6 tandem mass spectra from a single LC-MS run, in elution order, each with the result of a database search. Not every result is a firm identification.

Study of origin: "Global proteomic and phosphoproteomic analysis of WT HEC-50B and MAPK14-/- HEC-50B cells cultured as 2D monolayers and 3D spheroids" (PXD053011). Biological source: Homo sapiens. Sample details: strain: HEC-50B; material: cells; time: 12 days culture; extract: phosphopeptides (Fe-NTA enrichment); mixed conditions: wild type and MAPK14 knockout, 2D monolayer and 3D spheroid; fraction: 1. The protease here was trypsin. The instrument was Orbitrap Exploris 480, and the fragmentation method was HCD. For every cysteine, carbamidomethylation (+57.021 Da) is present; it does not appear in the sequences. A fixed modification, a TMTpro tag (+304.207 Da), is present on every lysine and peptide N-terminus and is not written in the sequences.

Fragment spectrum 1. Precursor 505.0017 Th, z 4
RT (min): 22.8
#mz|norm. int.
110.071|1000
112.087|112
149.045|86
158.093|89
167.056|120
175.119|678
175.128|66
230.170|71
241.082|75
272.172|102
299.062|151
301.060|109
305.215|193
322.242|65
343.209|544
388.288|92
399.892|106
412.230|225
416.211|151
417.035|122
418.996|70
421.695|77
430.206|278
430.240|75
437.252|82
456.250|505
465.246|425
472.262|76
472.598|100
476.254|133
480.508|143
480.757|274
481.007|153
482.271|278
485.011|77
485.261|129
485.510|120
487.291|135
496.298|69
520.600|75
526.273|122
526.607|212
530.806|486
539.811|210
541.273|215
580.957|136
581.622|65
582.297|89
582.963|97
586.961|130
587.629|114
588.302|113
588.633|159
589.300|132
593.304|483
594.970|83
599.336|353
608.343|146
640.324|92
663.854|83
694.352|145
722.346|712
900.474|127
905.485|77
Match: CQEHSKES[Phospho]PAR, 0.90; or CQEHS[Phospho]KESPAR, 0.05
Positional isomers that this scan does not fully resolve.
Modifications: phosphorylation on S8
Chemical formula: C68[13C]14H136N21[15N]4O29PS
Residues the ladder does not order: S5-S8, P9-A10
Peak assignments (best match): 175.12 = y1, 343.21 = y3, 465.25 = b1, 593.30 = b2, 722.35 = b3, 430.21 = b4++, 158.09 = y1-NH3, 412.23 = y4-H3PO4, 541.27 = y5-H3PO4, 487.29 = y6-H3PO4++, 530.81 = y7-H3PO4++, 599.34 = y8-H3PO4++, 663.85 = y9-H3PO4++, 421.70 = b4-NH3++, 437.25 = a1, 694.35 = a3, 480.51 = prec-H3PO4++++, 110.07 = Imm-H, 112.09 = Imm-R-NH3, 305.22 = cleaved tag, 480.76 = prec-H3PO4++++ 13C, 481.01 = prec-H3PO4++++ 13C2

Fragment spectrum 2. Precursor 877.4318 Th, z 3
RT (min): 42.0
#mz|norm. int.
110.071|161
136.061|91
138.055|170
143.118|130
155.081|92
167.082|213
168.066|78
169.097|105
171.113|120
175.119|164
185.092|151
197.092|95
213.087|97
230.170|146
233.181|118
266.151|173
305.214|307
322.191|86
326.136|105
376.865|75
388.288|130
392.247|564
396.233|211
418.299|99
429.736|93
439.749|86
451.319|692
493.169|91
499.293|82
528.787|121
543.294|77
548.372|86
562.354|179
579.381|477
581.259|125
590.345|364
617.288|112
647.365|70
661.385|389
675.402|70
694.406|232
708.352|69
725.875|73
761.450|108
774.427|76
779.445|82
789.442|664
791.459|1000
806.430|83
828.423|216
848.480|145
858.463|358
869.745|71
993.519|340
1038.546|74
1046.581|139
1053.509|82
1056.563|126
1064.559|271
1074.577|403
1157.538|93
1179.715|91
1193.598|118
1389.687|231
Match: SPTAQS[Phospho]PTPSVEADSPDQK, 0.98
Modifications: phosphorylation on S6
Chemical formula: C96[13C]14H179N24[15N]4O43P
Residues the ladder does not order: P2-T3, S6-V11
Peak assignments: 451.32 = y1, 579.38 = y2, 694.41 = y3, 791.46 = y4, 396.23 = y4++, 439.75 = y5++, 993.52 = y6, 1064.56 = y7, 1193.60 = y8, 392.25 = b1, 590.35 = b3, 661.39 = b4, 789.44 = b5, 774.43 = y4-NH3, 858.46 = b6-H3PO4, 1056.56 = b8-H3PO4, 562.35 = a3, 761.45 = a5, 167.08 = internal PS-H2O, 185.09 = internal PS, 213.09 = internal PD, 305.21 = cleaved tag

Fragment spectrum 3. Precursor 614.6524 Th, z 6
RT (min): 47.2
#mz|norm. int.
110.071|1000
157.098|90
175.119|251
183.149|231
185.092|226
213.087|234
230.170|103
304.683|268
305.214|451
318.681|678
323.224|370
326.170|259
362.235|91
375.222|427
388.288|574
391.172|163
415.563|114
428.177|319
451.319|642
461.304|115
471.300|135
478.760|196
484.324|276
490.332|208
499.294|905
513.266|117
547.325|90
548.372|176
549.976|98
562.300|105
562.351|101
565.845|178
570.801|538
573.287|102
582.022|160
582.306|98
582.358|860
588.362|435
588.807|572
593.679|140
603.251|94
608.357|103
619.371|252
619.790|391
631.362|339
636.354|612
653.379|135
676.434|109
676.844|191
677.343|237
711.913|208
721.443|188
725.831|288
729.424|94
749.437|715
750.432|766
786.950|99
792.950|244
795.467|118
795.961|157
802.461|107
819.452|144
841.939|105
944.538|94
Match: GHHLPSENLGKEPLDPDPSHS[Phospho]PSDK, 0.98
Modifications: phosphorylation on S21
Chemical formula: C139[13C]21H252N37[15N]6O53P
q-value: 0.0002
Residues the ladder does not order: P5-N8, L9-K11, E12-D15, P16-D17, P18-S21, S23-D24
Peak assignments: 451.32 = y1, 653.38 = y3, 750.43 = y4, 619.79 = y8++, 725.83 = y10++, 362.24 = b1, 499.29 = b2, 636.35 = b3, 318.68 = b3++, 749.44 = b4, 375.22 = b4++, 588.81 = b8++, 593.68 = b11+++, 819.45 = y5-H3PO4, 478.76 = y6-H3PO4++, 570.80 = y8-H3PO4++, 676.84 = y10-H3PO4++, 471.30 = a2, 608.36 = a3, 721.44 = a4, 157.10 = internal PS-CO, 185.09 = internal PS, 213.09 = internal DP, 326.17 = internal PLD, 428.18 = internal PSEN, 490.33 = internal GK, 562.35 = internal KE, 619.37 = internal GKE, 110.07 = Imm-H, 305.21 = cleaved tag, 677.34 = y10-H3PO4++ 13C

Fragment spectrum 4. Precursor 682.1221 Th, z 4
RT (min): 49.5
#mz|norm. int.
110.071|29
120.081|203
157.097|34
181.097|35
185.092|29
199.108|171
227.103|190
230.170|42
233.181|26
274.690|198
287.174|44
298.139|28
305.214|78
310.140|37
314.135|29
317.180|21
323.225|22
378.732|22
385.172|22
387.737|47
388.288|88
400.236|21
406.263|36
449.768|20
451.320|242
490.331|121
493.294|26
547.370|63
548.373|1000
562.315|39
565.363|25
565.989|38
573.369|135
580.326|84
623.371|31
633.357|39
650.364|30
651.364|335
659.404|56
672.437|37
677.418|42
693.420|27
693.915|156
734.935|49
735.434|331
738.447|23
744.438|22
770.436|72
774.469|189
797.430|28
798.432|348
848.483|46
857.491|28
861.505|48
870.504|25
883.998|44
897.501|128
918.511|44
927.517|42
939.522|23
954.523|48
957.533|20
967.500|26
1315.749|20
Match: TSSAFVGKT[Phospho]PEASPEPK, 0.98
Modifications: phosphorylation on T9
Chemical formula: C100[13C]21H197N22[15N]6O39P
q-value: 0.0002
Residues the ladder does not order: T9-A12
Peak assignments: 451.32 = y1, 548.37 = y2, 274.69 = y2++, 677.42 = y3, 774.47 = y4, 387.74 = y4++, 861.51 = y5, 406.26 = b1, 493.29 = b2, 580.33 = b3, 651.36 = b4, 798.43 = b5, 897.50 = b6, 954.52 = b7, 693.92 = b8++, 659.40 = y3-H2O, 378.73 = y4-H2O++, 562.32 = b3-H2O, 633.36 = b4-H2O, 735.43 = b9-H3PO4++, 848.48 = b11-H3PO4++, 884.00 = b12-H3PO4++, 927.52 = b13-H3PO4++, 967.50 = b13-H2O++, 623.37 = a4, 770.44 = a5, 157.10 = internal VG, 185.09 = internal SP, 199.11 = internal PE-CO, 227.10 = internal PE, 298.14 = internal PEA, 314.14 = internal SPE, 385.17 = internal PEAS, 490.33 = internal GK, 120.08 = Imm-F, 305.21 = cleaved tag

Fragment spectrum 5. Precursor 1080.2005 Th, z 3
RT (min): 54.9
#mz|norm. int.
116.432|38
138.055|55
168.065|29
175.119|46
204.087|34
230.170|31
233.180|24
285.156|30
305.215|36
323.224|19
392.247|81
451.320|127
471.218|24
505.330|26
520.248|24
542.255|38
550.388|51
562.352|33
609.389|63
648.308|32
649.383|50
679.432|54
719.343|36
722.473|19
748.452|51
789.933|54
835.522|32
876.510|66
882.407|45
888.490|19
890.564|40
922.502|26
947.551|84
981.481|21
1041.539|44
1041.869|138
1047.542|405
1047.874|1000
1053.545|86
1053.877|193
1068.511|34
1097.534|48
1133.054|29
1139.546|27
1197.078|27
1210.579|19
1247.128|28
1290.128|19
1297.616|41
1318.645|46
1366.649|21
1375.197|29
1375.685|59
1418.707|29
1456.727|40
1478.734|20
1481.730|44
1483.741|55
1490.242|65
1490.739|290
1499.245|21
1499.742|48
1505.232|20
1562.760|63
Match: SLGSVQAPSYGARPVS[Phospho]SAASVYAGAGGSGSR, 0.98
Modifications: phosphorylation on S16
Chemical formula: C128[13C]7H218N39[15N]2O49P
Residues the ladder does not order: P8-R13, P14-S16, G24-A25, G26-S30
Peak assignments: 175.12 = y1, 520.25 = y6, 648.31 = y8, 719.34 = y9, 882.41 = y10, 981.48 = y11, 1068.51 = y12, 1139.55 = y13, 1210.58 = y14, 1297.62 = y15, 392.25 = b1, 505.33 = b2, 562.35 = b3, 649.38 = b4, 748.45 = b5, 876.51 = b6, 947.55 = b7, 789.93 = b13++, 1562.76 = y18-H3PO4, 1097.53 = y24-H3PO4++, 1133.05 = y25-H3PO4++, 1197.08 = y26-H3PO4++, 1290.13 = y28-H3PO4++, 1318.65 = y29-H3PO4++, 1375.20 = y30-H3PO4++, 922.50 = b16-H3PO4++, 1483.74 = b30-H3PO4++, 1047.54 = prec-H3PO4+++, 305.22 = cleaved tag, 1047.87 = prec-H3PO4+++ 13C

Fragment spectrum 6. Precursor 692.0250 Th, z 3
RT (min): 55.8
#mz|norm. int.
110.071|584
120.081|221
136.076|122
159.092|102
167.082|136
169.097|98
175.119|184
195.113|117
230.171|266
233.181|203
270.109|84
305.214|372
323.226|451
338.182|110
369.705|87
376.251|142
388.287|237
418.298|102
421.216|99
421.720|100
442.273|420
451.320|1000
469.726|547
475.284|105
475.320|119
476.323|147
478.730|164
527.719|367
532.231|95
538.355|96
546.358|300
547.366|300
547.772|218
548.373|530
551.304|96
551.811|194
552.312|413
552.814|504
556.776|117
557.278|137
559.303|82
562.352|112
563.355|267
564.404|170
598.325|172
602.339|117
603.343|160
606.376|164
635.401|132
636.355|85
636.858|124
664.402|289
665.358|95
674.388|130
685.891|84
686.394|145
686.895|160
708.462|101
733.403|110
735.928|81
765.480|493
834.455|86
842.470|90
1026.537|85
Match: HSS[Phospho]WGDVGVGGSLK, 0.70; or HS[Phospho]SWGDVGVGGSLK, 0.30
Positional isomers that this scan does not fully resolve.
Peak assignments (best match): 451.32 = y1, 564.40 = y2, 708.46 = y4, 765.48 = y5, 442.27 = b1, 527.72 = b6++, 598.33 = b3-H3PO4, 421.22 = b5-H3PO4++, 478.73 = b6-H3PO4++, 556.78 = b8-H3PO4++, 110.07 = Imm-H, 159.09 = Imm-W, 305.21 = cleaved tag, 421.72 = b5-H3PO4++ 13C, 557.28 = b8-H3PO4++ 13C